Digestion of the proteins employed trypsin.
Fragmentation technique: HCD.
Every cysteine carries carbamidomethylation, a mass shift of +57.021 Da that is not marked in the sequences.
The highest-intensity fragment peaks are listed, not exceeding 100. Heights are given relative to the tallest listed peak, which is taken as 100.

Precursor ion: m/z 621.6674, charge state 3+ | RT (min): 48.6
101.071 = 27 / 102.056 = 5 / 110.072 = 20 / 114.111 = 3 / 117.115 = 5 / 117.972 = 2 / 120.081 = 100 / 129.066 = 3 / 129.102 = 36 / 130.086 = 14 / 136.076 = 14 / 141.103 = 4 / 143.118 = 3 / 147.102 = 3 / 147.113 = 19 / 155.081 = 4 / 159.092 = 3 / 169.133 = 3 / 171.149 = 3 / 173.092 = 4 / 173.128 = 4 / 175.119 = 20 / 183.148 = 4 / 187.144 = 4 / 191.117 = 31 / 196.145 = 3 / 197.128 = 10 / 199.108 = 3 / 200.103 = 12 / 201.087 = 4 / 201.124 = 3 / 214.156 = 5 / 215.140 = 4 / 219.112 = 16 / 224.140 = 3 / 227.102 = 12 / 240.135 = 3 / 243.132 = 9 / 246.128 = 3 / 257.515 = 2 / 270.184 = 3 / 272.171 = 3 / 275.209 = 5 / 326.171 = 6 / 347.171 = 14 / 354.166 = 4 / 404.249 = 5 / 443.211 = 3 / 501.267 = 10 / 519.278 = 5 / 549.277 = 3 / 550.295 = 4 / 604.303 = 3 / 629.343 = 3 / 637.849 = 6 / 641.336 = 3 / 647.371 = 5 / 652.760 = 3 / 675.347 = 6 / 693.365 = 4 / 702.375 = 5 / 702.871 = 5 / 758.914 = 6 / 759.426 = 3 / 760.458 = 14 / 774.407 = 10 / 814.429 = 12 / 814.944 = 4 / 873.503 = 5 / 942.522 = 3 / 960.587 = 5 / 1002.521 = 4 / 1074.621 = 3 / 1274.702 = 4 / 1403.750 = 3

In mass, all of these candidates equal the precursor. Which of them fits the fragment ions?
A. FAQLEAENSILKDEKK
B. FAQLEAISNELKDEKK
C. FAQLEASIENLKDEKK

Option A, FAQLEAENSILKDEKK.

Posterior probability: 99%
Annotated peaks: imm(Q) = 101.071 | imm(E) = 102.056 | imm(F) = 120.081 | y1-H2O+ = 129.102 | y1-NH3+ = 130.086 | y1+ = 147.113 | internal-EA-CO = 173.092 | internal-SI-CO = 173.128 | a2+ = 191.117 | internal-AQ = 200.103 | internal-EA = 201.087 | internal-SI = 201.124 | internal-LE-CO = 215.140 | b2+ = 219.112 | internal-LE = 243.132 | y2+ = 275.209 | b3+ = 347.171 | y3+ = 404.249 | internal-LEAE = 443.211 | y4-H2O+ = 501.267 | y4+ = 519.278 | y11-NH3++ = 629.343 | y11++ = 637.849 | y5+ = 647.371 | y12-H2O++ = 693.365 | y12++ = 702.375 | y12++ iso1 = 702.871 | y13++ = 758.914 | y6+ = 760.458 | y14-NH3++ = 814.429 | y8+ = 960.587 | y9+ = 1074.621 | y11+ = 1274.702 | y12+ = 1403.750